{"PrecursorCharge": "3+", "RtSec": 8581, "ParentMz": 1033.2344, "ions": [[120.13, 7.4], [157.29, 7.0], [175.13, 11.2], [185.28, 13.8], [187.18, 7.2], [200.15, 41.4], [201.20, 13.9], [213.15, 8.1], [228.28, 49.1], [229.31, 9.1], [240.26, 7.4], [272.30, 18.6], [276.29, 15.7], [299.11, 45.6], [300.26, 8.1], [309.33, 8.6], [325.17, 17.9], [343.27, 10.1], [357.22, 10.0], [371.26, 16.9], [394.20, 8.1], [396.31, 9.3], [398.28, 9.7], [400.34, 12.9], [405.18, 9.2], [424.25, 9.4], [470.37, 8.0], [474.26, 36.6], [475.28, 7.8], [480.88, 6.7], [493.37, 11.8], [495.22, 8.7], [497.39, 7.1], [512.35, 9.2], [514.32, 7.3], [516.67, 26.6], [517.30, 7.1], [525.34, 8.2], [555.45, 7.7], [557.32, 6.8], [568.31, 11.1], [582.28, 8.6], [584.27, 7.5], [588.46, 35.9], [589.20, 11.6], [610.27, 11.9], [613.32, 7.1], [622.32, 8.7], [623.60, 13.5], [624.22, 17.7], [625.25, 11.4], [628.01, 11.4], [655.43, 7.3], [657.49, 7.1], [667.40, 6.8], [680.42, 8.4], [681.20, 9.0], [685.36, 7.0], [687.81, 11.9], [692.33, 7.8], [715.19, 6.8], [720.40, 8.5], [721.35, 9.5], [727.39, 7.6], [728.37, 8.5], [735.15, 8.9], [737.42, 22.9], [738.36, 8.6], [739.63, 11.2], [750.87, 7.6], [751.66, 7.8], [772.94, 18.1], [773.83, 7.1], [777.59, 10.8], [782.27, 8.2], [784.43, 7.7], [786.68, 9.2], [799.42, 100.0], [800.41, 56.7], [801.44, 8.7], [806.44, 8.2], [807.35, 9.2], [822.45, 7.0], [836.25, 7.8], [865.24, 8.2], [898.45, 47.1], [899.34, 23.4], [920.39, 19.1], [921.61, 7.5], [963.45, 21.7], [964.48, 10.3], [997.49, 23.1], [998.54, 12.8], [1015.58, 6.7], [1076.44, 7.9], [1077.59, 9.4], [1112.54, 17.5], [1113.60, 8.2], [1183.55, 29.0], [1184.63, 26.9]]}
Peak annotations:
175.13: y1 +R
474.26: y4 +ANN
589.20: y5 +D
799.42: y7 +PL
400.34: y7 2+
898.45: y8 +V
997.49: y9 +V
1112.54: y10 +D
1183.55: y11 +A
777.59: y15 2+
228.28: b2 +NI
299.11: b3 +A
493.37: b5 +PP
720.40: b7 +NL
920.39: b9 +AE
772.94: b15 2+
685.36: y6-NH3
1015.58: b10-H2O
200.15: a2
396.31: b4 or b8 2+
800.41: y7 13C
899.34: y8 13C
998.54: y9 13C
1113.60: y10 13C
1184.63: y11 13C
ID: NIAPPNLAELLDLVALGTVADVVPLDANNR - confident, 99%
Modifications: none; Molecular formula: C137H229N37O44; Theoretical neutral mass: 3096.6819 Da; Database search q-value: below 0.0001; Precursor neutral mass: 3096.681 Da; Order not shown by the fragments: N1-I2, N6-L7, A8-E9, L10-A15, L16-V19, P24-L25, A27-N29

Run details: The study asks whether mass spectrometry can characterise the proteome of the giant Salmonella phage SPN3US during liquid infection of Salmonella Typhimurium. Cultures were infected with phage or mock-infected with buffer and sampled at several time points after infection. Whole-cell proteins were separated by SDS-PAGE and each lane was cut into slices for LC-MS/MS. enzyme=trypsin. Spectrometer: Orbitrap Fusion Lumos. Expect fragment mass errors of up to 0.5 m/z.